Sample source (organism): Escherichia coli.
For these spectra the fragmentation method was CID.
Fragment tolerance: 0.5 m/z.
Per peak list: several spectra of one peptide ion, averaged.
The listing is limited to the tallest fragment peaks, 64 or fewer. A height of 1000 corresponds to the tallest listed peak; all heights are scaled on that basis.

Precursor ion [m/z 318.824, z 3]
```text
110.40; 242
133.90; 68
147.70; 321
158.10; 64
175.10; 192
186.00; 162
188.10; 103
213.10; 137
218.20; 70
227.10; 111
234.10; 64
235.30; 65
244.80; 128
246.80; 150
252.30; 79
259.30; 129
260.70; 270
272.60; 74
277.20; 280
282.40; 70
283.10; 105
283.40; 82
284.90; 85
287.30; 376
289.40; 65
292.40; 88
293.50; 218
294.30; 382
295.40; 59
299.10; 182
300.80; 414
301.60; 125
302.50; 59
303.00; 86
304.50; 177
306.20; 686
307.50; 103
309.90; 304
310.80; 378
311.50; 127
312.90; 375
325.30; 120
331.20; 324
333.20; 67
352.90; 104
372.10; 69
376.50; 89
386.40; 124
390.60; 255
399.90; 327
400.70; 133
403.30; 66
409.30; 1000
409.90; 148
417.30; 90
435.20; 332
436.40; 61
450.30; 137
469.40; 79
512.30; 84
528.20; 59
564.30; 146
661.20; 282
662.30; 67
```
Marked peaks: 175.10: y1 +R, 306.20: y2 +M, 435.20: y3 +E, 218.20: y3^2, 564.30: y4 +E, 283.10: y4^2, 331.20: y5^2 +P, 409.30: y6^2 +R, 294.30: b2 +HR, 147.70: b2^2, 260.70: b4^2 +PE, 325.30: b5^2 +E, 390.60: b6^2 +M, 158.10: y1-17, 277.20: b2-17, 312.90: prec-18^3, 436.40: y3 13C
Potential peptides:
* HRPEEMR, very strong
PTMs: none
Backbone bonds with an ion: 6 of 6